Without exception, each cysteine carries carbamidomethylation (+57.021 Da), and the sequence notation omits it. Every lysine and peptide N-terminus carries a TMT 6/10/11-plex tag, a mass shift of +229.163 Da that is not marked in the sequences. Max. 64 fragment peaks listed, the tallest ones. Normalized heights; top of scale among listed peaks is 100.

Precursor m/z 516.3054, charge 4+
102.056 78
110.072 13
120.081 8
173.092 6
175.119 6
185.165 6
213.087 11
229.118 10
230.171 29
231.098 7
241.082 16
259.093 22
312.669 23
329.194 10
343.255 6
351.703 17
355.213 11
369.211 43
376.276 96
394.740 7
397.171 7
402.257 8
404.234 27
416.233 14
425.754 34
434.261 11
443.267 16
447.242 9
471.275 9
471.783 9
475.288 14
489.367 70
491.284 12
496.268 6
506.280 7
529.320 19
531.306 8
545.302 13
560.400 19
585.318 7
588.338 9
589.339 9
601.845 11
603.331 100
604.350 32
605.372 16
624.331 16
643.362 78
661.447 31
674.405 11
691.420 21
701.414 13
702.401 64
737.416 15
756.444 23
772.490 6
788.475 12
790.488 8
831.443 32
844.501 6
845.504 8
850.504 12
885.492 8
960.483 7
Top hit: HEQILVLDPPSDLK (prob. 99%)
Mods: only the fixed ones | Elemental formula: C88[13C]8H158N20[15N]2O27 | Calculated monoisotopic mass: 2061.1876 Da | Precursor error: +2.4 ppm | Bond coverage: 9 of 13 | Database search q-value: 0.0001 | Source protein: Vesicle-associated membrane protein-associated protein A (Vapa, Q9Z270) | Position in protein: 11-24 | Protein's organism: Rattus norvegicus | Observed mass: 2061.192 Da | Order taken from the database: H1-E2, L7-D8, S11-L13
Interpreted peaks: 102.06: Imm-E, 110.07: Imm-H, 230.17: intact tag, 312.67: b3 2+, 369.21: b4 2+, 376.28: y1, 394.74: y5 2+, 397.17: int DPPS, 425.75: b5 2+, 434.26: y6-H2O 2+, 443.27: y6 2+, 475.29: b6 2+, 496.27: b2, 589.34: b8 2+, 624.33: b3, 691.42: y4, 737.42: b4, 788.48: y5, 850.50: b5

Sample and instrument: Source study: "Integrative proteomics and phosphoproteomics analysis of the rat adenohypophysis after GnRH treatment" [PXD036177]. Origin (species): Rattus norvegicus. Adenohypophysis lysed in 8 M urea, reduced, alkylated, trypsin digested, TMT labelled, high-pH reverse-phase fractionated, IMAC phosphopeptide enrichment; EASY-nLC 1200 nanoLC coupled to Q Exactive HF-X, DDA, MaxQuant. Experimental condition: material: adenohypophysis; multiplexed conditions: negative control and GnRH (gonadorelin) treated. Peptides were generated by digestion with trypsin. The method of fragmentation was HCD.